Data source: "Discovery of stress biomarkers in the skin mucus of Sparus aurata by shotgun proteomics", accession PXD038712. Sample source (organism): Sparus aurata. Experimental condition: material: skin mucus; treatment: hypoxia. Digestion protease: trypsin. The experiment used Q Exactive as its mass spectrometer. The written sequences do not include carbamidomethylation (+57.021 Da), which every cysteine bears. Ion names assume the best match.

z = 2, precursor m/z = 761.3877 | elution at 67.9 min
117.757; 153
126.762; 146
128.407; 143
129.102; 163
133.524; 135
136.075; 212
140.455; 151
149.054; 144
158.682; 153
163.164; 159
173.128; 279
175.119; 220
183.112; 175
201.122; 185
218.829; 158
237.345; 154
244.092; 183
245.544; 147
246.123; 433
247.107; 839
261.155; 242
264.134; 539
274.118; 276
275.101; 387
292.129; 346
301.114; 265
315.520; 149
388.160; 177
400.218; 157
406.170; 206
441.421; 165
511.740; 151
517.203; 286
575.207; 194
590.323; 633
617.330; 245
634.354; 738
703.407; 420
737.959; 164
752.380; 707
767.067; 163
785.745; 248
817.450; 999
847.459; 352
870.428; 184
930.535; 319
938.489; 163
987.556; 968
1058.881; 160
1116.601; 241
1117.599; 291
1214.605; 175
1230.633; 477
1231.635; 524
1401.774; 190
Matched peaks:
mz,ion
175.119,y1
590.323,y5
703.407,y6
817.450,y7
930.535,y8
987.556,y9
1116.601,y10
1230.633,y11
292.129,b2
406.170,b3
274.118,b2-H2O
275.101,b2-NH3
388.160,b3-H2O
517.203,b4-H2O
575.207,b5-NH3
264.134,a2
752.380,precursor-H2O^2
173.128,int LS-CO
183.112,int LS-H2O
201.122,int LS
244.092,int NE
301.114,int NEG
136.075,immonium Y
1117.599,y10 isotope
1231.635,y11 isotope
Assignment: QYNEGLNLSNTIR (very high)
Modified residues: none
Molecular formula: C64H104N20O23
Precursor error: +1.7 ppm
Matched intensity: 59%
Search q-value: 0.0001
Source protein: RNA helicase (IFIH1, A0A671XWD1)
Organism: Sparus aurata
Measured neutral mass: 1520.761 Da